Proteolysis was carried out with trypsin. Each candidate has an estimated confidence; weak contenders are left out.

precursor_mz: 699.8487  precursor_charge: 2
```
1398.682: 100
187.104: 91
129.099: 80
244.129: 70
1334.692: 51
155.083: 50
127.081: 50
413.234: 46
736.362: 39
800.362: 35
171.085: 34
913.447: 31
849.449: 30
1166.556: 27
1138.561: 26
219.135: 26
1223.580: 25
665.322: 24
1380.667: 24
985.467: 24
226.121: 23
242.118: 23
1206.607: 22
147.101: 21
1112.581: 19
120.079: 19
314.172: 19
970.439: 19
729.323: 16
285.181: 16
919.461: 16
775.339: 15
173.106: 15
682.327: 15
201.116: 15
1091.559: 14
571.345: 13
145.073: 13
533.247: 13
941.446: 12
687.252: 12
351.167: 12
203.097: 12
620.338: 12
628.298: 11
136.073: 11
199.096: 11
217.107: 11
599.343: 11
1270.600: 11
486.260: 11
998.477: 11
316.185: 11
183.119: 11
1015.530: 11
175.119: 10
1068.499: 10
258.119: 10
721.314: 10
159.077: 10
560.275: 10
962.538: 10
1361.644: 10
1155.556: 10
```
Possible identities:
  KDELIASYQGM(+15.99)K (99%)
PTMs: oxidation on M11
Formula: C60H99N15O21S
Theoretical neutral mass: 1397.6861 Da
Matched intensity: 25%
Bonds covered: 6 of 11
Precursor neutral mass: 1397.683 Da
Fragment matches: 136.073 (Imm-Y); 226.121 (b2-H2O); 244.129 (b2); 351.167 (y3); 486.260 (b4); 571.345 (a5); 599.343 (b5); 665.322 (y6-CH4SO); 729.323 (y6); 736.362 (y7-CH4SO); 800.362 (y7); 849.449 (y8-CH4SO); 913.447 (y8); 962.538 (y9-CH4SO); 1206.607 (y11-CH4SO); 1270.600 (y11)